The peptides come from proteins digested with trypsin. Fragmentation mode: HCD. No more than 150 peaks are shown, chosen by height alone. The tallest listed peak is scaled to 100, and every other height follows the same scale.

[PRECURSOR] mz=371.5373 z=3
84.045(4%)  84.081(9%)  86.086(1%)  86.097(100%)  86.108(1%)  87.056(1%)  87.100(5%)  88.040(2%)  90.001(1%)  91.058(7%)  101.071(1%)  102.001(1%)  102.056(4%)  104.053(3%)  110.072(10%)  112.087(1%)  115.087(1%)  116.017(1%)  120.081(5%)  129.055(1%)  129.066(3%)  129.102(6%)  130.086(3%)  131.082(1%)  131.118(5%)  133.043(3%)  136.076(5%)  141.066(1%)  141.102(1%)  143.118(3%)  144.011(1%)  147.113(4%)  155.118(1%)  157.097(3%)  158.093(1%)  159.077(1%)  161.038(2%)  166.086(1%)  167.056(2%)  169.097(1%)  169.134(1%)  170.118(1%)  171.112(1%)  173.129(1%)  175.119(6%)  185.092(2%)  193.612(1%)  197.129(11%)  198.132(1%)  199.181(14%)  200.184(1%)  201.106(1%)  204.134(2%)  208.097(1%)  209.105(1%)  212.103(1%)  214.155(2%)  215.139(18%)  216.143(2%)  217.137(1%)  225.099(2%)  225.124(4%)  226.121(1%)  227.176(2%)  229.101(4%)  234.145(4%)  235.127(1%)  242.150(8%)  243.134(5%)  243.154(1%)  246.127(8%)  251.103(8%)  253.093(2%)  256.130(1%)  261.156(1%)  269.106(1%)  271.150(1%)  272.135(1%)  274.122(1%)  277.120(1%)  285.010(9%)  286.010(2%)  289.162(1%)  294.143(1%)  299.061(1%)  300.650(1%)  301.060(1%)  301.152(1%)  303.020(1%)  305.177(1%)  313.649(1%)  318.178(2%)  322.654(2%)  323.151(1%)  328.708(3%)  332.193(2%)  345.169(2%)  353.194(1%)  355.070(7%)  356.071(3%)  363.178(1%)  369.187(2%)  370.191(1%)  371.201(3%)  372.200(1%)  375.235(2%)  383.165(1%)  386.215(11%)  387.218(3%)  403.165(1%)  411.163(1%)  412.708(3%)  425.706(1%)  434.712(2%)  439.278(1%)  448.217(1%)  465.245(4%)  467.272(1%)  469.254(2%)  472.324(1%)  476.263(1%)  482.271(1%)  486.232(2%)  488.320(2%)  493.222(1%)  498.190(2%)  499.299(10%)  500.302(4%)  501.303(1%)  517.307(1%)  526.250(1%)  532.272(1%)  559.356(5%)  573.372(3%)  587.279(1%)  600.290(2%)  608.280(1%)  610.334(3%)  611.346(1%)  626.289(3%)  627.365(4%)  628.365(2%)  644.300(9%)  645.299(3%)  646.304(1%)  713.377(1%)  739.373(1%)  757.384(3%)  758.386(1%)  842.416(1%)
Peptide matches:
  LIEIGTDHSK [99%]
Theoretical neutral mass: 1111.5873 Da
Precursor mass error: +2.5 ppm
Intensity explained: 43%
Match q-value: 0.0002
Neutral mass: 1111.590 Da
Stretches of unproven order: D7-H8
Peak assignments:
147.11  y1 +K
234.15  y2 +S
486.23  y4 +DH
587.28  y5 +T
294.14  y5^2+
644.30  y6 +G
322.65  y6^2+
757.38  y7 +I
227.18  b2 +LI
627.37  b6
129.10  y1-18
130.09  y1-17
353.19  y3-18
626.29  y6-18
313.65  y6-18^2+
739.37  y7-18
434.71  y8-18^2+
199.18  a2
411.16  int(GTDH)
84.05  E-18 immonium
84.08  K-17 immonium
86.10  L/I immonium
88.04  D immonium
102.06  E immonium
110.07  H immonium
87.10  L/I immonium isotope
200.18  a2 isotope
628.37  b6 isotope
645.30  y6 isotope
646.30  y6 2nd isotope
758.39  y7 isotope
Looks chimeric with: C(cam)IELMHANK/3 at m/z 372.52, with y2 261.16, b2 274.12, y3 332.19, b3 403.17, y4 469.25, y5 600.29, y6 713.38, y7 842.42